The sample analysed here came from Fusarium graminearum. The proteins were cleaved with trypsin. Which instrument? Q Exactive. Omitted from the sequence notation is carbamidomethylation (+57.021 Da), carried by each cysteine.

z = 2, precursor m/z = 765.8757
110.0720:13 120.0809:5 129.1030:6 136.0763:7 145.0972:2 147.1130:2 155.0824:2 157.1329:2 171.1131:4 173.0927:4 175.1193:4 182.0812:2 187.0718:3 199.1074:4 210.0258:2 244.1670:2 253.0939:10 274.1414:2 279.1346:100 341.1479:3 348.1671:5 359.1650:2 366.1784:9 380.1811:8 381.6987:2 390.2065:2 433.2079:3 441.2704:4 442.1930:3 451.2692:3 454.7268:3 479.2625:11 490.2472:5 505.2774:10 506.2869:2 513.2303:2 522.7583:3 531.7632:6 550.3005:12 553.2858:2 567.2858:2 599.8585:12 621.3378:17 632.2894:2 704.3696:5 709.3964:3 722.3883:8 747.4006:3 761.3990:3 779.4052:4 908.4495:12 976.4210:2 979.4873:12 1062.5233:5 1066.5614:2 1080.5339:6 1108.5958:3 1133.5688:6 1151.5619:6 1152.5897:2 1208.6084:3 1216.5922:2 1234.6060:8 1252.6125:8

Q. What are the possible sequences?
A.
- HDLIAATGEATATPY - secure, 99%

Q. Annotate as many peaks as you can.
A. 182.08 (y1) | 279.13 (y2) | 380.18 (y3) | 253.09 (b2) | 366.18 (b3) | 479.26 (b4) | 550.30 (b5) | 621.34 (b6) | 722.39 (b7) | 779.41 (b8) | 390.21 (b8++) | 908.45 (b9) | 454.73 (b9++) | 979.49 (b10) | 490.25 (b10++) | 1080.53 (b11) | 1151.56 (b12) | 1252.61 (b13) | 433.21 (y4-H2O) | 348.17 (b3-H2O) | 704.37 (b7-H2O) | 761.40 (b8-H2O) | 1062.52 (b11-H2O) | 531.76 (b11-H2O++) | 1133.57 (b12-H2O) | 567.29 (b12-H2O++) | 1234.61 (b13-H2O) | 451.27 (a4) | 145.10 (int(AT-CO)) | 155.08 (int(AT-H2O)) | 171.11 (int(TP-CO)) | 173.09 (int(AT)) | 187.07 (int(GE)) | 199.11 (int(TP)) | 274.14 (int(TAT)) | 110.07 (imm. H) | 136.08 (imm. Y)

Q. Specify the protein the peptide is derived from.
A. 4-hydroxy-3-methoxy-5-polyprenylbenzoate decarboxylase (COQ4, A0A2H3GTG2, Gibberella zeae), residues 69 to 83.